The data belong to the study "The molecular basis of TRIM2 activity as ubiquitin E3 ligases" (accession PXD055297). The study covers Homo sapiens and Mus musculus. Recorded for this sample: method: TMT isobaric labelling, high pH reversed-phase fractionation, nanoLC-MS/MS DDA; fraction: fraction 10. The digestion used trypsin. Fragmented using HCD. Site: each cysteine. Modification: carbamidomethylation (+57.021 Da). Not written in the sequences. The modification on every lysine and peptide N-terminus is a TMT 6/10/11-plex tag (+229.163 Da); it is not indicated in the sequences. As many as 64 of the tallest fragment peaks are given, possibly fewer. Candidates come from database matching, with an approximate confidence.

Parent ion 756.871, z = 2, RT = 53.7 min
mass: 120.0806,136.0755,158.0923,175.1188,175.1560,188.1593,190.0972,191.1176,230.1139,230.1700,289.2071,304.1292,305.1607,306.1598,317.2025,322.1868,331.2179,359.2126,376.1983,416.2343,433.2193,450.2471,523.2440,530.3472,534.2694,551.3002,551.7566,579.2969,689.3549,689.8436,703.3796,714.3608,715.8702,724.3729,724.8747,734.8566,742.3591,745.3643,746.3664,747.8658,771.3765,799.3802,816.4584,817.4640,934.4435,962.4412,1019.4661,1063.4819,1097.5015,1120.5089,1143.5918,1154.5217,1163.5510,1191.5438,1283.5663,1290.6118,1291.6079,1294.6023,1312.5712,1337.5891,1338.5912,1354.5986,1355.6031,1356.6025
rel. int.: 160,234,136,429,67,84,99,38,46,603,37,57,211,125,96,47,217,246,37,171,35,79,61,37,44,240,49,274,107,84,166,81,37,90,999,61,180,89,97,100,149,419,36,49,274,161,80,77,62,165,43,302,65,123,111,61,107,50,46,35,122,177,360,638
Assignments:
mz,ion
120.08,imm F
136.08,imm Y
158.09,y1-17
175.12,y1
230.11,internal-TGA
230.17,intact tag
305.16,y2-17
322.19,y2
331.22,a1
359.21,b1
376.20,y3-17
416.23,b2
433.22,y4-17
450.25,y4
534.27,y5-17
551.30,y5
579.30,b3
714.36,y6
742.36,b4
747.87,parent-18(2+)
771.38,y7
799.38,b5
934.44,y8
962.44,b6
1063.48,b7
1097.50,y9
1120.51,b8
1154.52,y10
1163.55,a9
1191.54,b9
ID: EGYYGYTGAFR (confidence 99%)
Formula: C68[13C]4H98N15[15N]O20
From protein: Serotransferrin (TF, P02787)
Protein positions: 531-541
Protein's organism: Homo sapiens
Neutral mass: 1511.727 Da
Residues whose order the peaks leave open: none